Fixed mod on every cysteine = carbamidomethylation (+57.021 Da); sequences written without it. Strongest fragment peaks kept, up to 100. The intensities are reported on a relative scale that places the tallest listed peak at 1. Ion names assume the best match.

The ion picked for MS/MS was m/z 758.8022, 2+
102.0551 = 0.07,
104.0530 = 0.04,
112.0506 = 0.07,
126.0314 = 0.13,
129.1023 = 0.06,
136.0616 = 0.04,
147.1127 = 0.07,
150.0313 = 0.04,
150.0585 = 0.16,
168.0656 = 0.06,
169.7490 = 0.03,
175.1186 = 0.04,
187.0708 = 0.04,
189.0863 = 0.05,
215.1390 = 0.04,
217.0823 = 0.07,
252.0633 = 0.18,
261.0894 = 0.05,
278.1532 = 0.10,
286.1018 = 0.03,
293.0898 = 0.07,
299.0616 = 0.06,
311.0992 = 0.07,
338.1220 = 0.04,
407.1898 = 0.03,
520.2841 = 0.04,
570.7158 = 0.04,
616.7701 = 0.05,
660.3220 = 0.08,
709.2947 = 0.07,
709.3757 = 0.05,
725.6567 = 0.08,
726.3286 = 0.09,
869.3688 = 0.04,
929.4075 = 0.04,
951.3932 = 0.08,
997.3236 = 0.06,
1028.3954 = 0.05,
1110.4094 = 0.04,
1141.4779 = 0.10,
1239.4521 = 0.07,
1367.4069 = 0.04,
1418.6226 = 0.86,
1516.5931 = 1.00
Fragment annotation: immonium E at 102.0551; immonium M at 104.0530; y1-H2O at 129.1023; y1 at 147.1127; y2 at 278.1532; b2 at 338.1220; y4 at 520.2841; b8 at 997.3236; b9 at 1110.4094; b10-H3PO4 at 1141.4779; b10 at 1239.4521; prec at 1516.5931
Plausible peptides:
#1 RT[Phospho]GDEDQDIEMK | fairly high, 90%
Mods: phosphorylation on T2 | Calculated monoisotopic mass: 1515.5913 Da | Backbone bonds with an ion: 5 of 11 | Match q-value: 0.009 | From protein: Choline transporter-like protein 4 (A0A913XR61) | Taxon: Exaiptasia diaphana | Measured neutral mass: 1515.590 Da | Order not shown by the fragments: R1-T2, G3-D8

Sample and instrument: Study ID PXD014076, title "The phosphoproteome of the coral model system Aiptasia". Species of origin: Exaiptasia diaphana. Experimental condition: material: whole anemones; extract: TiO2 phosphopeptide enrichment after high pH fractionation. The enzyme used for digestion was trypsin. The peak lists were processed by MaxQuant, which moves fragments of known charge to their 1+ m/z.